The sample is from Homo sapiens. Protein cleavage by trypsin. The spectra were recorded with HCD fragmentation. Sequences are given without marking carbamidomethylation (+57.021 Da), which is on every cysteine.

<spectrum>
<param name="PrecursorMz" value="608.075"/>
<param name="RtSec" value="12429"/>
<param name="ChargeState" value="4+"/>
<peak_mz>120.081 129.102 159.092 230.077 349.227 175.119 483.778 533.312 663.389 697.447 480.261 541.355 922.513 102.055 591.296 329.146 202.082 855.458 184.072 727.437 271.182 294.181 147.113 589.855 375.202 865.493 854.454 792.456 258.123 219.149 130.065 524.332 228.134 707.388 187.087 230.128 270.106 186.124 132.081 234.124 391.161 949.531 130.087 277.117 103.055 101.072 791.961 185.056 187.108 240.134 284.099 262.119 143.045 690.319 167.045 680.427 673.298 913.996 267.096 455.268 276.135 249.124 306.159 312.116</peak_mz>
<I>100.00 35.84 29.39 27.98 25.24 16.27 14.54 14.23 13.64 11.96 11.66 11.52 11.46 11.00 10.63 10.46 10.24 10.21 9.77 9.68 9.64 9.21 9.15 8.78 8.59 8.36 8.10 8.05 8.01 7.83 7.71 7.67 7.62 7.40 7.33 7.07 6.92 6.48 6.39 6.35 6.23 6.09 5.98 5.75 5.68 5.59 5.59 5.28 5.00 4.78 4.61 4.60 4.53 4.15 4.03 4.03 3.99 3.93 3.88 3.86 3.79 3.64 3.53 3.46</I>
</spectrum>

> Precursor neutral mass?
M = (m/z − 1.00728) × 4 = 2428.271 Da.

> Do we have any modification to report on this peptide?
No reportable modification.

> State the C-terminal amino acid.
Arginine, symbol R.

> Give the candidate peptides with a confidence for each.
1) NDVAWNFEKFLVGPDGVPLRR - 0.99

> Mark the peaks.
{"imm. E": 102.06, "imm. F": 120.08, "imm. W": 159.09, "y1": 175.12, "a2": 202.08, "b2": 230.08, "int(AW-CO)": 230.13, "int(NF-CO)": 234.12, "int(FE-CO)": 249.12, "int(AW)": 258.12, "int(NF)": 262.12, "int(GPD)": 270.11, "y4^2": 271.18, "int(FE)": 277.12, "b3-NH3": 312.12, "b3": 329.15, "y6^2": 349.23, "int(NFE)": 391.16, "y8^2": 455.27, "y9^2": 483.78, "y4-NH3": 524.33, "y10^2": 533.31, "y4": 541.36, "y11^2": 589.86, "y12^2": 663.39, "y6-NH3": 680.43, "y6": 697.45, "y13^2": 727.44, "y14^2": 791.96, "y14^2+i": 792.46, "y15^2": 865.49, "y16-NH3^2": 914.00, "y16^2": 922.51}

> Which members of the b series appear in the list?
b2 and b3.